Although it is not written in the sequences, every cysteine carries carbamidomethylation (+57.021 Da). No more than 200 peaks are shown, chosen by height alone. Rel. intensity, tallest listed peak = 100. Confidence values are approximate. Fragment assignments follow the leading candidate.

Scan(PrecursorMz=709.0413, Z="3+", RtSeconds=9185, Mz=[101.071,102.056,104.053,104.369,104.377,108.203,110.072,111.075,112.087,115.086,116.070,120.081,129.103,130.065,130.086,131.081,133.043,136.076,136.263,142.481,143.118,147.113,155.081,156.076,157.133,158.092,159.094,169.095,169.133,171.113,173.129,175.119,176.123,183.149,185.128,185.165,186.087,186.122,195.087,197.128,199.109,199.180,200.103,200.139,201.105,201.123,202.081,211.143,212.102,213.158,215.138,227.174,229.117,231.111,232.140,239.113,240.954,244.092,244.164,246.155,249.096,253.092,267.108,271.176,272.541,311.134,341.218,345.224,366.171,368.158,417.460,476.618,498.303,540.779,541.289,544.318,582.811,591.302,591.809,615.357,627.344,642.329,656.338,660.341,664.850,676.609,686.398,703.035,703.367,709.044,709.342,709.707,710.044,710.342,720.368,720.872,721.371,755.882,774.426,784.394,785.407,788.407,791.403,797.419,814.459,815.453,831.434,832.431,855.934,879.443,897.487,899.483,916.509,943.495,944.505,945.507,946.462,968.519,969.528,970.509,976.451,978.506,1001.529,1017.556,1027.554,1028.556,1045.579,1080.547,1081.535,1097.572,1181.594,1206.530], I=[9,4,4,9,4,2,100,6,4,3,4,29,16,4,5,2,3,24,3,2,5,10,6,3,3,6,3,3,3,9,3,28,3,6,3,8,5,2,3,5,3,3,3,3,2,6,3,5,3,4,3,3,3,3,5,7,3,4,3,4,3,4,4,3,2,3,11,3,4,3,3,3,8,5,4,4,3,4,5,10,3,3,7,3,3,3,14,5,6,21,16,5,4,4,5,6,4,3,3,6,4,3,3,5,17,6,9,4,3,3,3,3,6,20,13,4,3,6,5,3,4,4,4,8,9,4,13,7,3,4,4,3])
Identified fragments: y1 +R = 175.119, y2 +G = 232.140, y3 +I = 345.224, y5 +QA = 544.318, y6 +A = 615.357, y7 +A = 686.398, y8 +Q = 814.459, y9 +E = 943.495, y10 +H = 1080.547, y10²⁺ = 540.779, y11 +T = 1181.594, y11²⁺ = 591.302, b4 = 498.303, b5 +E = 627.344, b7 +FG = 831.434, b9 +LT = 1045.579, b10²⁺ +H = 591.809, b11²⁺ +E = 656.338, b12²⁺ +Q = 720.368, b13²⁺ +A = 755.882, b14²⁺ +A = 791.403, y1-NH3 = 158.092, y8-NH3 = 797.419, b9-H2O = 1027.554, b10-H2O²⁺ = 582.811, parent-H2O³⁺ = 703.035, parent³⁺ = 709.044, int GL-CO = 143.118, int AI-CO = 157.133, int GL = 171.113, int AI = 185.128, int LT-H2O = 197.128, int LL-CO = 199.180, int QA = 200.103, int LD-CO = 201.123, int LT = 215.138, int LL = 227.174, int LD = 229.117, int TH = 239.113, int HE-H2O = 249.096, int HE = 267.108, int THE = 368.158, Q immonium = 101.071, E immonium = 102.056, H immonium = 110.072, R-NH3 immonium = 112.087, F immonium = 120.081, H immonium 13C = 111.075, y1 13C = 176.123, parent-H2O³⁺ 13C = 703.367, b12²⁺ 13C = 720.872, b12²⁺ 13C2 = 721.371, b7 13C = 832.431, y9 13C = 944.505, y9 13C2 = 945.507, b9-H2O 13C = 1028.556
Best match: RLLDEFGLTHEQAAQAIGR (near certain)
Modifications: none; Chemical formula: C92H149N29O29; Theoretical neutral mass: 2124.1076 Da; Error: -2.6 ppm; Protein: ParB-like protein (L490_4851, A0ABR4RFP8); Position in protein: 149-167; Organism: Bordetella bronchiseptica

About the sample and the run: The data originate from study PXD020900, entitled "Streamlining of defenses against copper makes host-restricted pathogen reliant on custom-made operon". Species: Bordetella bronchiseptica. Protease for the digest: trypsin. The mass spectrometer was Q Exactive.